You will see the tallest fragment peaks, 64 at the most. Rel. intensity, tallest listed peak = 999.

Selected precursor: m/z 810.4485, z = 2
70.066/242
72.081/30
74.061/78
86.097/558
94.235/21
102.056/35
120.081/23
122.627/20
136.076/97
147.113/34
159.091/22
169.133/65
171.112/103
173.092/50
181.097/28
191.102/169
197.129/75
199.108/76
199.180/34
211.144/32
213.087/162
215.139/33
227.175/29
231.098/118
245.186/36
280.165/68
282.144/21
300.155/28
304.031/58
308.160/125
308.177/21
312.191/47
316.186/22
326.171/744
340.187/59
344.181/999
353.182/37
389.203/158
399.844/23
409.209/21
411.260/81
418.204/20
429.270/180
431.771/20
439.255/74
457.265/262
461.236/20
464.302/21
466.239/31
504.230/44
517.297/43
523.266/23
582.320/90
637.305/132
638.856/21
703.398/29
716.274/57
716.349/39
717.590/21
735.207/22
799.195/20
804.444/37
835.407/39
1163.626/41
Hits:
  ETLLPVYTSVGEAIK	near certain
PTMs: none; Precursor mass error: +0.4 ppm; Intensity explained: 70%; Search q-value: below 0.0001; Taxon: Cryptococcus neoformans; Observed mass: 1618.882 Da; Order taken from the database: E1-T2, P5-Y7, S9-V10, G11-I14
Peak identities:
70.066/242 [P immonium]
72.081/30 [V immonium]
74.061/78 [T immonium]
86.097/558 [L/I immonium]
94.235/21 [none]
102.056/35 [a1]
120.081/23 [none]
122.627/20 [none]
136.076/97 [Y immonium]
147.113/34 [y1]
159.091/22 [none]
169.133/65 [int. PV-CO]
171.112/103 [none]
173.092/50 [none]
181.097/28 [none]
191.102/169 [none]
197.129/75 [int. PV]
199.108/76 [none]
199.180/34 [int. LL-CO]
211.144/32 [int. LP]
213.087/162 [b2-H2O]
215.139/33 [int. TL]
227.175/29 [int. LL]
231.098/118 [b2]
245.186/36 [none]
280.165/68 [none]
282.144/21 [none]
300.155/28 [none]
304.031/58 [none]
308.160/125 [none]
308.177/21 [none]
312.191/47 [none]
316.186/22 [a3]
326.171/744 [b3-H2O]
340.187/59 [none]
344.181/999 [b3]
353.182/37 [none]
389.203/158 [none]
399.844/23 [none]
409.209/21 [none]
411.260/81 [none]
418.204/20 [none]
429.270/180 [a4]
431.771/20 [none]
439.255/74 [b4-H2O]
457.265/262 [b4]
461.236/20 [int. PVYT]
464.302/21 [none]
466.239/31 [none]
504.230/44 [none]
517.297/43 [y5]
523.266/23 [none]
582.320/90 [y11^2+]
637.305/132 [none]
638.856/21 [y12^2+]
703.398/29 [y7]
716.274/57 [none]
716.349/39 [none]
717.590/21 [none]
735.207/22 [none]
799.195/20 [none]
804.444/37 [y8]
835.407/39 [none]
1163.626/41 [y11]

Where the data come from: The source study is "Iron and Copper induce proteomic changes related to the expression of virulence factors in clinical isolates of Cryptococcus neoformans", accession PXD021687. The analysed material came from Cryptococcus neoformans VNI. Proteins were subjected to digestion with trypsin. Acquired on Q Exactive HF.